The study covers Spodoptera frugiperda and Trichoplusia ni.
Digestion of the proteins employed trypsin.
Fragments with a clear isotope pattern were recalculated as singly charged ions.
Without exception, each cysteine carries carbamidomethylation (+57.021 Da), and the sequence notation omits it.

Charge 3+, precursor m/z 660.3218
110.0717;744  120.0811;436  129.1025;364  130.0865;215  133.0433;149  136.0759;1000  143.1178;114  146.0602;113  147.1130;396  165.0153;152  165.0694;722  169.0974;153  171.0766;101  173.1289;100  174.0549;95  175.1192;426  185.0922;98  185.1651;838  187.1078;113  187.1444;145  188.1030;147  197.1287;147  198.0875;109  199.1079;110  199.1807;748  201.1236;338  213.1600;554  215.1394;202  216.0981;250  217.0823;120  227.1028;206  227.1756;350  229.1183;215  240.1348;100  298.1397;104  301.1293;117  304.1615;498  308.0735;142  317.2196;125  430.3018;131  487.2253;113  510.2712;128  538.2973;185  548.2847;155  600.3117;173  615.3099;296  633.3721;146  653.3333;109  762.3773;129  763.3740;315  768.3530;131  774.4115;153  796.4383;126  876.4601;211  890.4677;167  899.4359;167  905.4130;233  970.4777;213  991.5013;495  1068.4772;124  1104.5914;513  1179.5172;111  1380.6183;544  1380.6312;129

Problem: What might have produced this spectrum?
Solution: LIVSADPSQYHN(deam)DYSLR [almost certain, 98%]

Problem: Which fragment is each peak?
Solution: immonium Y 136.08, a2 199.18, immonium H 110.07, y11 1380.62, y1 175.12, b2 227.18, y7 905.41, y4 538.30, y6 768.35, y8 1068.48, y9-NH3 1179.52

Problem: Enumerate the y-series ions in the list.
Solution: y1, y4, y6, y7, y8 and y11.

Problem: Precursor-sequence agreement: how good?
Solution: theoretical_mz=660.3217; error=+0.2 ppm.

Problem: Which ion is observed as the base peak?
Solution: Identity of m/z 136.0759: immonium Y - the immonium ion of tyrosine.

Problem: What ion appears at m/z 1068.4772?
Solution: Assignment for m/z 1068.4772: y8, i.e. the last 8 residues (YHNDYSLR), charge 1+.